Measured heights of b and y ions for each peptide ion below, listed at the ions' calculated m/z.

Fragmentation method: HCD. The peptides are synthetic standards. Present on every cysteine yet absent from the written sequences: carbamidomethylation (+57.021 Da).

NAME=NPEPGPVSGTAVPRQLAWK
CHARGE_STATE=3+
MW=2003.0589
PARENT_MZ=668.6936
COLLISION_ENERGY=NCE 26
m/z       Relative  Ion
-----------------------------
212.103   18.0      b2
333.192   1.0       y2
341.146   18.0      b3
613.854   4.0       y11++
657.370   14.0      y12++
706.904   1.0       y13++
755.430   6.0       y14++
783.941   7.0       y15++
832.468   100.0     y16++
896.989   4.0       y17++
898.526   3.0       y7

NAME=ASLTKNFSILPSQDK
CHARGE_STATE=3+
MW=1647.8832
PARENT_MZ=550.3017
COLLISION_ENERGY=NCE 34
m/z       Relative  Ion
-----------------------------
147.113   6.0       y1
159.076   5.0       b2
262.140   5.0       y2
287.645   19.0      y5++
344.187   3.0       y6++
373.208   2.0       b4
390.198   6.0       y3
425.227   1.0       b8++
477.230   20.0      y4
501.303   2.0       b5
574.283   100.0     y5
615.346   4.0       b6
638.848   2.0       y11++
687.367   19.0      y6
689.372   2.0       y12++
762.414   5.0       b7
800.451   5.0       y7
849.446   10.0      b8
887.483   2.0       y8
962.531   8.0       b9
1034.552  1.0       y9
1148.595  2.0       y10

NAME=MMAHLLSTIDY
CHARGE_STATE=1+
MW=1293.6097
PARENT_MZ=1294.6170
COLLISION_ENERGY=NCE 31
m/z       Relative  Ion
-----------------------------
263.088   3.0       b2
297.108   1.0       y2
334.125   2.0       b3
471.184   77.0      b4
584.268   100.0     b5
697.352   58.0      b6
784.384   15.0      b7
885.432   7.0       b8
961.499   4.0       y8
998.516   3.0       b9
1032.536  1.0       y9
1113.543  8.0       b10

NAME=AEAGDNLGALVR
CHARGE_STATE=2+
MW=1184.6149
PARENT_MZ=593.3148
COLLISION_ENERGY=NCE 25
m/z       Relative  Ion
-----------------------------
175.119   17.0      y1
201.087   94.0      b2
272.124   25.0      b3
274.187   14.0      y2
329.146   5.0       b4
387.271   18.0      y3
429.246   2.0       y8++
444.173   8.0       b5
457.756   2.0       y9++
458.309   12.0      y4
493.275   60.0      y10++
515.330   100.0     y5
557.796   7.0       y11++
558.215   4.0       b6
628.414   21.0      y6
671.299   10.0      b7
742.457   18.0      y7
799.358   1.0       b9
857.484   11.0      y8
912.442   1.0       b10
914.505   37.0      y9
985.543   50.0      y10
1011.511  1.0       b11